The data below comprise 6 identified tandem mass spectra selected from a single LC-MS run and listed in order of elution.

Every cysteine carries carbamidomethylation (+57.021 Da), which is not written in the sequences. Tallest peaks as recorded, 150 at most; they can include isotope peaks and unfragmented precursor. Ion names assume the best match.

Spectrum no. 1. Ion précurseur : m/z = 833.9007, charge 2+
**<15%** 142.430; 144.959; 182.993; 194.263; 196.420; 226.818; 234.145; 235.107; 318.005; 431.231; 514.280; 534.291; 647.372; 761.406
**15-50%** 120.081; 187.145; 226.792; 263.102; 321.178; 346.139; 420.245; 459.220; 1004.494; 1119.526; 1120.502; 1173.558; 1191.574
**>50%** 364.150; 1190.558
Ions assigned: 234.15 (y(2) +SK), 321.18 (y(3) +S), 420.25 (y(4) +V), 534.29 (y(5) +N), 647.37 (y(6) +L), 761.41 (y(7) +N), 1004.49 (y(9) +NE), 1119.53 (y(10) +D), 1190.56 (y(11) +A), 263.10 (b(2) +FD), 364.15 (b(3) +T), 1173.56 (y(11)-NH3), 346.14 (b(3)-H2O), 459.22 (b(4)-H2O), 235.11 (a(2)), 120.08 (F immonium)
Hits:
- FDTIADNENLNVSSK, probability 0.99
Chemical formula: C70H111N19O28 | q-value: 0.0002

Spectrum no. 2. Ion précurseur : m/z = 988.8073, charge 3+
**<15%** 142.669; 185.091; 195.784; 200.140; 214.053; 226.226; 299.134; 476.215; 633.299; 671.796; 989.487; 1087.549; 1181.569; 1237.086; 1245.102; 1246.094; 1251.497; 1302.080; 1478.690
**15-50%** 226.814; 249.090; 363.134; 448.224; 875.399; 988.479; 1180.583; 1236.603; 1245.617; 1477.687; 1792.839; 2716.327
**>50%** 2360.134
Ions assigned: 633.30 (y(7)), 875.40 (y(9) +NQ), 1087.55 (y(11) +VI), 1477.69 (y(14) +NEF), 2360.13 (y(23)), 1180.58 (y(23)++), 1245.10 (y(24)++ +E), 2716.33 (y(26) +NI), 249.09 (b(2) +TM[+15.9949]), 363.13 (b(3) +N), 476.22 (b(4) +I), 1236.60 (y(24)-NH3++), 185.09 (b(2)-CH4SO), 299.13 (b(3)-CH4SO), 448.22 (a(4)), 1478.69 (y(14) isotope)
Hits:
- TM[+15.9949]NIEPDALATGEKNEFVINQGEGTGGR, probability 0.90
Chemical formula: C123H198N36O47S | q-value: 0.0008

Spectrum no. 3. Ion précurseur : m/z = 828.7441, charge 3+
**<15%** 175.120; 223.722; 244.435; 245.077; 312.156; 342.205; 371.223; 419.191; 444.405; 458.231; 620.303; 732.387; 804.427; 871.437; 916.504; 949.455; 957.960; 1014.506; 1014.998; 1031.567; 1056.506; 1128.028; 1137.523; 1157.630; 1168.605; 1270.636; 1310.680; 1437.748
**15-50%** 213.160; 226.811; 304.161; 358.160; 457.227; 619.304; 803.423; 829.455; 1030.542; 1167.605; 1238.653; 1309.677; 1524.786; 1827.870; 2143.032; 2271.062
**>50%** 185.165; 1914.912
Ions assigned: 175.12 (y(1) +R), 304.16 (y(2) +E), 419.19 (y(3) +D), 619.30 (y(5) +SI), 732.39 (y(6) +L), 803.42 (y(7) +A), 916.50 (y(8) +L), 1030.54 (y(9) +N), 1167.61 (y(10) +H), 1238.65 (y(11) +A), 1309.68 (y(12) +A), 1437.75 (y(13) +Q), 1524.79 (y(14) +S), 1827.87 (y(17) +STD), 1914.91 (y(18) +S), 957.96 (y(18)++), 1014.51 (y(19)++ +I), 2143.03 (y(20) +D), 213.16 (b(2) +VI), 342.21 (b(3) +E), 457.23 (b(4) +D), 949.46 (y(18)-NH3++), 1128.03 (y(21)-NH3++), 185.17 (a(2)), 245.08 (int. ED), 358.16 (int. IED), 458.23 (b(4) isotope), 620.30 (y(5) isotope), 804.43 (y(7) isotope), 1168.61 (y(10) isotope), 1310.68 (y(12) isotope)
Hits:
- VIEDISSTDSQAAHNLALSIDER, probability 0.99
Chemical formula: C103H170N30O41 | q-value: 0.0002

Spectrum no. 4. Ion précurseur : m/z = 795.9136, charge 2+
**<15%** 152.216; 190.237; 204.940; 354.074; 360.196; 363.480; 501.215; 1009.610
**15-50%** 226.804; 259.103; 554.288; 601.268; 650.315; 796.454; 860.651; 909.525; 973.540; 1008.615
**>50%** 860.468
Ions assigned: 650.32 (y(5)), 860.47 (y(7) +PL), 973.54 (y(8) +L), 259.10 (b(3) +SGN), 796.45 (y(7)-CH4SO), 1008.62 (y(9)-CH4SO), 501.22 (b(5)-H2O), 601.27 (b(6)-NH3), 360.20 (int. LM[+15.9949]V), 1009.61 (y(9)-CH4SO isotope)
Hits:
- SGNLM[+15.9949]VLPLDQM[+15.9949]LK, probability 0.90
Chemical formula: C68H119N17O22S2 | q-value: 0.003

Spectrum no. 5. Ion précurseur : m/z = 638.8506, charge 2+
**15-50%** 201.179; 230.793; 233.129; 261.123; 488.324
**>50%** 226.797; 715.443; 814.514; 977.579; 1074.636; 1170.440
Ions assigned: 488.32 (y(4)), 715.44 (y(6) +NL), 814.51 (y(7) +V), 977.58 (y(8) +Y), 1074.64 (y(9) +P), 233.13 (int. PY-CO), 261.12 (int. PY)
Hits:
- DSPYVNLIVTR, probability 0.98
Chemical formula: C57H93N15O18 | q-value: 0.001

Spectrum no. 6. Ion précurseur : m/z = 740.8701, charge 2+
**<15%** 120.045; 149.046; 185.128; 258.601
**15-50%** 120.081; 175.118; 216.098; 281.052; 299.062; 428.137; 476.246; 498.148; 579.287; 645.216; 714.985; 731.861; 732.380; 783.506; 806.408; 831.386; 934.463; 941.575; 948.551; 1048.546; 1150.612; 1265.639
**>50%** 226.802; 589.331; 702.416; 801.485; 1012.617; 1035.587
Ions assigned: 175.12 (y(1) +R), 476.25 (y(4) +ATE), 589.33 (y(5) +L), 702.42 (y(6) +L), 801.49 (y(7) +V), 948.55 (y(8) +F), 1035.59 (y(9) +S), 1150.61 (y(10) +D), 1265.64 (y(11) +D), 216.10 (b(2) +QS), 428.14 (b(4)-H2O), 731.86 (parent-H2O++), 185.13 (int. LA), 120.08 (F immonium)
Hits:
- QSDDSFVLLATER, probability 0.99
Chemical formula: C63H101N17O24 | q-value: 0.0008

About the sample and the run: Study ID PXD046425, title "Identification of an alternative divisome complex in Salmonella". Derived from Salmonella enterica subsp. enterica serovar Typhimurium str. SL1344. Sample conditions: strain: SL1344; material: membrane protein pull-down; genotype: deletion of PBP3SAL; medium: LB pH 4.6; time: mid-exponential phase; extract: NP-40 solubilised membrane proteins. Digestion: trypsin. Which instrument? Orbitrap Exploris 240.